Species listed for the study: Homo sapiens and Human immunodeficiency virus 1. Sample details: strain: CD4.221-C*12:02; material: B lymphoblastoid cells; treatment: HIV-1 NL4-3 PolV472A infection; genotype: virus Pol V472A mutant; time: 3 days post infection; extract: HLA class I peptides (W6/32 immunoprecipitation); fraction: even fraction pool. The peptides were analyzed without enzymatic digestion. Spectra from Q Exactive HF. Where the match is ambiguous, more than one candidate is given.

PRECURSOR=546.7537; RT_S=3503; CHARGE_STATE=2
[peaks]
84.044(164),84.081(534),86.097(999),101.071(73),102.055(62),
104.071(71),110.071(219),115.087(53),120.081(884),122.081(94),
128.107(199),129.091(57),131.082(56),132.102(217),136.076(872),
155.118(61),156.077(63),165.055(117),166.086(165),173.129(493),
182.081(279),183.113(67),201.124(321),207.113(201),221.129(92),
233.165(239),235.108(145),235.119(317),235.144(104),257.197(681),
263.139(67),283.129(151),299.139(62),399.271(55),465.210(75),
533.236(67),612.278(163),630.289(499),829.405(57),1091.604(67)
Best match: VTFDPHTEF (confidence 0.99)
Modified residues: none
Molecular formula: C51H69N11O16
Monoisotopic mass: 1091.4924 Da
Species: Homo sapiens
Fragment matches: 84.044 = imm E-H2O, 102.055 = imm E, 110.071 = imm H, 120.081 = imm F, 166.086 = y1, 173.129 = a2, 183.113 = b2-H2O, 201.124 = b2, 465.210 = int(PHTE), 533.236 = y4, 612.278 = y5-H2O, 630.289 = y5